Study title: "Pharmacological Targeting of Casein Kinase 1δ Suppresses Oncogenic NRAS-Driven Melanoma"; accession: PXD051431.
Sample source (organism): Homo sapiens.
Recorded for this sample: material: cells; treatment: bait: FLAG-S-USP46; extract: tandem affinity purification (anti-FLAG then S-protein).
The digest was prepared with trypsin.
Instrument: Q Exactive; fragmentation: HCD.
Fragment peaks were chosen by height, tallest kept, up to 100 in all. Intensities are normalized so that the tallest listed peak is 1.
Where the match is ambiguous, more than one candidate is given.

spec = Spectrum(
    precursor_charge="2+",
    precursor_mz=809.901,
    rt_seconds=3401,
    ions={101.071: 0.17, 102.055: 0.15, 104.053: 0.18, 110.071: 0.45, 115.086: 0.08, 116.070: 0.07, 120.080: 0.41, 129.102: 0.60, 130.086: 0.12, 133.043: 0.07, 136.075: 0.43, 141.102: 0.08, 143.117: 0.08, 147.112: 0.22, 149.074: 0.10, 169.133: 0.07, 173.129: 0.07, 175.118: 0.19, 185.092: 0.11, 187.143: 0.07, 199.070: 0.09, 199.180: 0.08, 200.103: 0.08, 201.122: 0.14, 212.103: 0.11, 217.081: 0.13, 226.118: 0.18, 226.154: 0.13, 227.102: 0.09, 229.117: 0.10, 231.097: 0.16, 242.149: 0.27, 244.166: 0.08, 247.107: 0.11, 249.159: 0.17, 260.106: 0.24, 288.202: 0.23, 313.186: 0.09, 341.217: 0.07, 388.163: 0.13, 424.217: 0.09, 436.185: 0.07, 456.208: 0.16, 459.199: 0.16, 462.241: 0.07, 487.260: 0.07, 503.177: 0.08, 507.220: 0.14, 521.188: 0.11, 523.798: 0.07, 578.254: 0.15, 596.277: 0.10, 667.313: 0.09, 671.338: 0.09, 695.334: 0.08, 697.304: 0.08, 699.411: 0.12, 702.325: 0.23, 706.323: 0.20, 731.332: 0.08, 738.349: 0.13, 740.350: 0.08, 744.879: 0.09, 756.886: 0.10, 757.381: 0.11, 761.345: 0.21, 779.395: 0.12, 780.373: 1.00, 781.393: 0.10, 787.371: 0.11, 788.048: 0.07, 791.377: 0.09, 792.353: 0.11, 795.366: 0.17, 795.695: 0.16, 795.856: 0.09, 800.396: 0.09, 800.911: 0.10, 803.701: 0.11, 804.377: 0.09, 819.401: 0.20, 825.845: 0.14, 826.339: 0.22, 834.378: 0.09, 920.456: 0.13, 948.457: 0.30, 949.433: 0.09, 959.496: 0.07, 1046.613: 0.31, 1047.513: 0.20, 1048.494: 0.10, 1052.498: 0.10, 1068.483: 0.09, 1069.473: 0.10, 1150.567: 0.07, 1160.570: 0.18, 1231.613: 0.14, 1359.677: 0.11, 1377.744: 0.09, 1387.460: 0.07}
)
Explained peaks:
- 147.11: y1 +K
- 436.19: y3 +C[+57.0215]E
- 507.22: y4 +A
- 578.25: y5 +A
- 706.32: y6 +Q
- 819.40: y7 +L
- 948.46: y8 +Q[+0.9840]
- 1047.51: y9 +V
- 1231.61: y11 +AL
- 1359.68: y12 +Q
- 260.11: b2 +MQ
- 388.16: b3 +Q
- 459.20: b4 +A
- 800.40: b7 +LVQ[+0.9840]
- 129.10: y1-H2O
- 130.09: y1-NH3
- 671.34: y12-H2O++
- 101.07: Q immonium
- 102.06: E immonium
- 104.05: M immonium
- 133.04: C(cam) immonium
Rank 1: MQQALVQ[+0.9840]LQAAC[+57.0215]EK
Probability correct: 99%
Not ruled out: none
Formula: C67H115N19O23S2
Theoretical neutral mass: 1617.7855 Da
Bonds covered: 11 of 13
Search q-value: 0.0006
Source protein: Angiomotin (AMOT, Q4VCS5)
Residues: 606-619
Organism: Homo sapiens
Order not fixed by the main ion series: M1-Q2, C12-E13